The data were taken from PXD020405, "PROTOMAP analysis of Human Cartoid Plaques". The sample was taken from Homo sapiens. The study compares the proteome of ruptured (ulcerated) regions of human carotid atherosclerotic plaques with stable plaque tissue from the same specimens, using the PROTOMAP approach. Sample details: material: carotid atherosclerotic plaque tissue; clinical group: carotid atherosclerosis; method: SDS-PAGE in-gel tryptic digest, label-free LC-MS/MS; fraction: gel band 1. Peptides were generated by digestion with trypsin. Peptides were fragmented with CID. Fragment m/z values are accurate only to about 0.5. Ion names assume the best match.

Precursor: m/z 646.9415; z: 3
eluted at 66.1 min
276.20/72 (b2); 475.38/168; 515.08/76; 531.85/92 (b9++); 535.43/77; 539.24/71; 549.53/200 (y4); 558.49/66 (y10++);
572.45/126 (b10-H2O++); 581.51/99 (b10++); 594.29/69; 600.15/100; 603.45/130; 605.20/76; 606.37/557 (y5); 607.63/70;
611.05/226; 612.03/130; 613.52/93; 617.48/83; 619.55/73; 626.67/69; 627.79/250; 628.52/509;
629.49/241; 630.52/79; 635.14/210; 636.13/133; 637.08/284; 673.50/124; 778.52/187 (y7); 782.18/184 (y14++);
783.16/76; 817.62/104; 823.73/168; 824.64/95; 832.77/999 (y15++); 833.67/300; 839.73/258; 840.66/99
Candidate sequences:
1. TC(pam)TC(cam)DTAHTVGDGLTC(cam)R 0.40